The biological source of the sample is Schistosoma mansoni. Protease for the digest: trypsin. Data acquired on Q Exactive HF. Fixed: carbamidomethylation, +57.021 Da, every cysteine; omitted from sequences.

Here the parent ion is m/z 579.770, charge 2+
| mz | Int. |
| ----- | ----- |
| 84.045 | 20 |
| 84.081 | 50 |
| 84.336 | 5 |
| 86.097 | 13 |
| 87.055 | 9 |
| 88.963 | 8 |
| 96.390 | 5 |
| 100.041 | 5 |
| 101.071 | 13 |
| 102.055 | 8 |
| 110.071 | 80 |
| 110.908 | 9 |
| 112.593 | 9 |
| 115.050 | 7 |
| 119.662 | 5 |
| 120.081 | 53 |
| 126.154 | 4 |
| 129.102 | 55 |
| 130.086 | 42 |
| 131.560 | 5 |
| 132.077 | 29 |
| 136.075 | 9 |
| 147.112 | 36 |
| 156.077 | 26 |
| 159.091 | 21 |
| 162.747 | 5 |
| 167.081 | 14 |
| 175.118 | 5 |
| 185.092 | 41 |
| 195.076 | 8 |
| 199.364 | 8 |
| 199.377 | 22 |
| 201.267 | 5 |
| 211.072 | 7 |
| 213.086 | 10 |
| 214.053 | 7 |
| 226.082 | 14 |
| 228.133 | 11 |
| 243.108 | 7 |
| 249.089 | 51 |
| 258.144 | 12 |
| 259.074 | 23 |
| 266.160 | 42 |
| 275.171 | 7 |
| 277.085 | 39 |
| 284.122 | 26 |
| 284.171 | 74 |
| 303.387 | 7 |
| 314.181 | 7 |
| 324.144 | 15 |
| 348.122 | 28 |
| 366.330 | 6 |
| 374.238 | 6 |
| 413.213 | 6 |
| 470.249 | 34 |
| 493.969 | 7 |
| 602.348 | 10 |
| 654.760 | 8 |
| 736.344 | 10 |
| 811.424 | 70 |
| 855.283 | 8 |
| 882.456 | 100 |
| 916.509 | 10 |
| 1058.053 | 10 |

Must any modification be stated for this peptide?
Yes. On the peptide: oxidation on M1.

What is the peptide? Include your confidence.
M[Oxidation]EAGGNIWHK
Estimated probability: 99%

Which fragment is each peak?
882.456: y8
110.071: imm H
284.171: y2
811.424: y7
129.102: y1-H2O
249.089: a2
84.081: imm K-NH3
266.160: y2-H2O
130.086: y1-NH3
277.085: b2
147.112: y1
470.249: y3
348.122: b3
284.122: b3-CH4SO
259.074: b2-H2O
159.091: imm W
84.045: imm E-H2O
324.144: int. WH
86.097: imm L/I
228.133: int. NI
213.086: b2-CH4SO
87.055: imm N
102.055: imm E
115.050: int. GG